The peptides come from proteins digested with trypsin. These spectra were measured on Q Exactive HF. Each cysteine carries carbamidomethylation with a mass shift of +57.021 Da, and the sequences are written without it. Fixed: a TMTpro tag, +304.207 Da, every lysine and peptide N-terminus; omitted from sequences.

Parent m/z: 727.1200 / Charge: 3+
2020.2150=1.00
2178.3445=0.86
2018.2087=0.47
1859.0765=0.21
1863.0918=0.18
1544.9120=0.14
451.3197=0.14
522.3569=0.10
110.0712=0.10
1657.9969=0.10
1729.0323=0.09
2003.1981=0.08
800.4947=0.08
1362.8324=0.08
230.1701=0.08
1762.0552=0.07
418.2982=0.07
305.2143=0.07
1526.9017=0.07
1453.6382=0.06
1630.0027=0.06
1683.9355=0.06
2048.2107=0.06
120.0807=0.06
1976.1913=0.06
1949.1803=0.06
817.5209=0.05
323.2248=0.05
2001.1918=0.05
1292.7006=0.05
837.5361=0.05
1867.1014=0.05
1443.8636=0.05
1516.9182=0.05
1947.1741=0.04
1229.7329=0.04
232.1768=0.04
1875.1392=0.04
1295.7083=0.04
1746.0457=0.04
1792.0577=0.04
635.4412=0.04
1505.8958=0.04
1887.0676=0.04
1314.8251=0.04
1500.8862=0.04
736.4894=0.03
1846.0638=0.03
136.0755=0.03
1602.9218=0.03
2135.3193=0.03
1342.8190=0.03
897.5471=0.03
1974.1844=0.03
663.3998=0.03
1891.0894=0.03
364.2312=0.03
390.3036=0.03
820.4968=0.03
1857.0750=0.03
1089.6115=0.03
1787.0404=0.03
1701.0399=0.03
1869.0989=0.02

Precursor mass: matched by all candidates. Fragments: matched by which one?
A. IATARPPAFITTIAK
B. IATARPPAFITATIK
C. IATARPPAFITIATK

A; IATARPPAFITTIAK.

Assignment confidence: almost certain
Marked peaks:
451.32 → y1
522.36 → y2
635.44 → y3
736.49 → y4
837.54 → y5
1362.83 → y10
1762.06 → y14
418.30 → b1
817.52 → b5
1229.73 → b9
1342.82 → b10
1443.86 → b11
1544.91 → b12
1658.00 → b13
1729.03 → b14
800.49 → b5-NH3
897.55 → b6-NH3
663.40 → b10-NH3^2+
1526.90 → b12-H2O
390.30 → a1
1314.83 → a10
1516.92 → a12
1630.00 → a13
1701.04 → a14
120.08 → imm(F)
305.21 → intact tag